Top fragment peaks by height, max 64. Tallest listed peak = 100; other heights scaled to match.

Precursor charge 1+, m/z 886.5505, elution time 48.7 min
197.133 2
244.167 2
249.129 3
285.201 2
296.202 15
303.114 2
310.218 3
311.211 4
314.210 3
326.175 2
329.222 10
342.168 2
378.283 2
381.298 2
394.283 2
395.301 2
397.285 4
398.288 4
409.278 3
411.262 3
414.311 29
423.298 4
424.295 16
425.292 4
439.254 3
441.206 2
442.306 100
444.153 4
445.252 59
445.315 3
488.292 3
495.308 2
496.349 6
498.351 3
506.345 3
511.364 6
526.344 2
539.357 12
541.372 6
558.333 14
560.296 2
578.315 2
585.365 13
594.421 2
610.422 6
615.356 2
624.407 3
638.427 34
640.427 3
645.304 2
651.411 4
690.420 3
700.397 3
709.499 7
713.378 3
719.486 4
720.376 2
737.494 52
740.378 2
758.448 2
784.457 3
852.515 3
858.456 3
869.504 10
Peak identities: 442.306 = b4 | 445.252 = y4 | 737.494 = b7 | 638.427 = b6 | 414.311 = a4 | 424.295 = b4-H2O | 296.202 = internal PVV | 558.333 = y5 | 539.357 = b5 | 869.504 = p-NH3 | 329.222 = b3 | 709.499 = a7 | 511.364 = a5 | 425.292 = b4-H2O iso1 | 423.298 = internal IIPV | 719.486 = b7-H2O | 411.262 = internal SIIP | 249.129 = y2 | 409.278 = internal IPVV | 314.210 = internal SII | 310.218 = internal IPV | 758.448 = y7 | 197.133 = internal PV
What it could be:
- KSIIPVVM 0.99
Calculated mass: 885.5358 Da
Explained intensity: 76%
Backbone bonds with an ion: 6 of 7
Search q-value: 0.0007
Species: Homo sapiens

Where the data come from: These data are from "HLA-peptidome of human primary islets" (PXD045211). Species of origin: Homo sapiens. Was there a digestion step? No, the peptides were measured without protease treatment. Instrument = timsTOF SCP.